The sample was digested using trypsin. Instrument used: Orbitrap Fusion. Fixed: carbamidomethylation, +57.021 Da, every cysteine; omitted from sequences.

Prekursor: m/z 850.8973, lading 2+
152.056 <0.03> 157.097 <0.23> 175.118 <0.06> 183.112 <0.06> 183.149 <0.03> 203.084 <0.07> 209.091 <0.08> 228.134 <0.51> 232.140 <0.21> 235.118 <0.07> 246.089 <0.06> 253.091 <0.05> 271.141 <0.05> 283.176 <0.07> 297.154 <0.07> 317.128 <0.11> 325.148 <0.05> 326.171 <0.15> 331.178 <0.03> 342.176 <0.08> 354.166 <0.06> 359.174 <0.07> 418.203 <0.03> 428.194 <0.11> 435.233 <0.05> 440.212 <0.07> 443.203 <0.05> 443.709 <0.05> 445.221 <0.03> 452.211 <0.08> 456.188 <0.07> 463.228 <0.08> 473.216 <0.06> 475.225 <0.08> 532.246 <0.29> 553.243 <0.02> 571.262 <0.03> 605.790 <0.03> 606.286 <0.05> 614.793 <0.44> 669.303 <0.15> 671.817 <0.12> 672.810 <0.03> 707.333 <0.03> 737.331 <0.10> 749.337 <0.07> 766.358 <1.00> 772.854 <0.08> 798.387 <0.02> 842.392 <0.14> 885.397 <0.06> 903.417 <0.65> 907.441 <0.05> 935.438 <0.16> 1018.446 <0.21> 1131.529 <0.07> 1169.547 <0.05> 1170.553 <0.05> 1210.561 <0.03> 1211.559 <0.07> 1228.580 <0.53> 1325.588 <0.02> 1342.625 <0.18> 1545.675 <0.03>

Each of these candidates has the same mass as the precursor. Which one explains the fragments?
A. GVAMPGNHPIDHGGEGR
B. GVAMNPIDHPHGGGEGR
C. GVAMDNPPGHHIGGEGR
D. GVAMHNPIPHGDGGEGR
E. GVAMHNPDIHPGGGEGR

GVAMNPIDHPHGGGEGR, option B. Number of matched b and y ions: 11 for A, 24 for B, 11 for C, 12 for D and 16 for E.

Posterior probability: 0.99
Assignments: 157.10 [b2]; 175.12 [y1]; 203.08 [int(AM)]; 228.13 [b3]; 232.14 [y2]; 235.12 [int(HP)]; 246.09 [int(MN)]; 253.09 [int(DH)]; 317.13 [int(AMN)]; 326.17 [int(PID)]; 331.18 [a4]; 359.17 [b4]; 418.20 [y4]; 440.21 [int(NPID)]; 443.20 [y9-H2O^2]; 445.22 [a5]; 452.21 [y9^2]; 456.19 [b5-NH3]; 463.23 [int(PIDH)]; 473.22 [b5]; 475.23 [y5]; 532.25 [y6]; 553.24 [b6-NH3]; 605.79 [y12-H2O^2]; 606.29 [y12-NH3^2]; 614.79 [y12^2]; 669.30 [y7]; 671.82 [y13^2]; 737.33 [y14^2]; 749.34 [y8-NH3]; 766.36 [y8]; 772.85 [y15^2]; 798.39 [b8]; 842.39 [precursor-NH3^2]; 903.42 [y9]; 907.44 [a9]; 935.44 [b9]; 1018.45 [y10]; 1131.53 [y11]; 1169.55 [b11]; 1170.55 [b11 13C]; 1210.56 [y12-H2O]; 1211.56 [y12-NH3]; 1228.58 [y12]; 1325.59 [y13-NH3]; 1342.63 [y13]